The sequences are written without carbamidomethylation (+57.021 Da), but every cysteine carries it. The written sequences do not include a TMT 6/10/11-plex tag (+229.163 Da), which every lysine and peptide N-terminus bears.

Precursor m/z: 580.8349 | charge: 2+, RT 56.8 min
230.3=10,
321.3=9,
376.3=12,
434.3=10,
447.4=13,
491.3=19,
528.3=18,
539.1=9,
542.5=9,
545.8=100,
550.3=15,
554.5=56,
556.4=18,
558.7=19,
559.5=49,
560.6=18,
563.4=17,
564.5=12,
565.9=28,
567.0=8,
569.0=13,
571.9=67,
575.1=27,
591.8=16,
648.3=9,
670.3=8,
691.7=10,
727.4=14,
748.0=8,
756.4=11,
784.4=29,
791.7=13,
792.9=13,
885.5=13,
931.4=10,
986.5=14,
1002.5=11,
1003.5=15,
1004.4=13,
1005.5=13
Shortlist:
#1 GFGPPVTTR	high, 99%
Calculated monoisotopic mass: 1159.6552 Da
Mass error: -0.0 ppm
Share of listed intensity explained: 24%
Neutral mass: 1159.655 Da
Peak assignments: b2 at 434.3, b3 at 491.3, precursor-18^2 at 571.9, y6 at 670.3, y7 at 727.4, a6 at 756.4, b6 at 784.4, b7 at 885.5, b8 at 986.5

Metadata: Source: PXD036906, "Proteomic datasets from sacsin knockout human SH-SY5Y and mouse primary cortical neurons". Species of origin: Mus musculus. Cleavage enzyme: trypsin. Fragmentation technique: CID. MS2 resolution: low (0.5 m/z tolerance).